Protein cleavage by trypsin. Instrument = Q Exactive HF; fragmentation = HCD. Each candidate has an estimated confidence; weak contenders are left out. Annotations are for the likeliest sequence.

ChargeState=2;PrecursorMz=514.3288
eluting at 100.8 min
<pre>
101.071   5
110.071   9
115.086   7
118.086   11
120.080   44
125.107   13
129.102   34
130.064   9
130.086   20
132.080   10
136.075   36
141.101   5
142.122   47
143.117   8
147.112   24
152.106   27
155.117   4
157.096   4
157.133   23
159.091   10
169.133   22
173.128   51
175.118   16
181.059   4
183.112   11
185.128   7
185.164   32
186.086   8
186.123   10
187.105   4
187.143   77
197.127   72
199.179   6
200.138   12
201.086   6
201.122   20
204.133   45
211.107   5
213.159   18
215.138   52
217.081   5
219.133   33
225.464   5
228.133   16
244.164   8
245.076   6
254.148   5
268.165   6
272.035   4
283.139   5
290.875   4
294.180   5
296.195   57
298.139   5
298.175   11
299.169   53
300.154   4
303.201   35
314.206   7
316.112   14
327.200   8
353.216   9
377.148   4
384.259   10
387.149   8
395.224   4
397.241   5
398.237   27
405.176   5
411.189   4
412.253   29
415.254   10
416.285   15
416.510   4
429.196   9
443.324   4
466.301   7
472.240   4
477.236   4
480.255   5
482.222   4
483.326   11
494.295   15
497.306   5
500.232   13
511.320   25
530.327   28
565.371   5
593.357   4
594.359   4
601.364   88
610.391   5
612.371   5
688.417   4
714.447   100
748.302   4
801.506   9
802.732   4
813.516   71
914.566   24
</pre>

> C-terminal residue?
That is lysine (K).

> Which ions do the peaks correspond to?
| m/z | ion |
|---|---|
| 147.112 | y1 +K |
| 204.133 | y2 +G |
| 303.201 | y3 +V |
| 416.285 | y4 +L |
| 530.327 | y5 +N |
| 601.364 | y6 +A |
| 714.447 | y7 +L |
| 813.516 | y8 +V |
| 914.566 | y9 +T |
| 215.138 | b2 +LT |
| 314.206 | b3 +V |
| 612.371 | b6 +LAN |
| 129.102 | y1-H2O |
| 130.086 | y1-NH3 |
| 186.123 | y2-H2O |
| 187.105 | y2-NH3 |
| 197.127 | b2-H2O |
| 296.195 | b3-H2O |
| 594.359 | b6-H2O |
| 187.143 | a2 |
| 157.096 | internal-VG |
| 157.133 | internal-LA-CO |
| 173.128 | internal-TV-CO |
| 183.112 | internal-TV-H2O |
| 185.128 | internal-LA |
| 185.164 | internal-VL-CO |
| 186.086 | internal-AN |
| 200.138 | internal-NL-CO |
| 201.122 | internal-TV |
| 213.159 | internal-VL |
| 228.133 | internal-NL |
| 299.169 | internal-LAN |
| 327.200 | internal-NLV |
| 398.237 | internal-VLAN |
| 412.253 | internal-LANL |

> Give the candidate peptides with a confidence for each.
  LTVLANLVGK, probability 99%

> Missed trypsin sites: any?
No site was missed.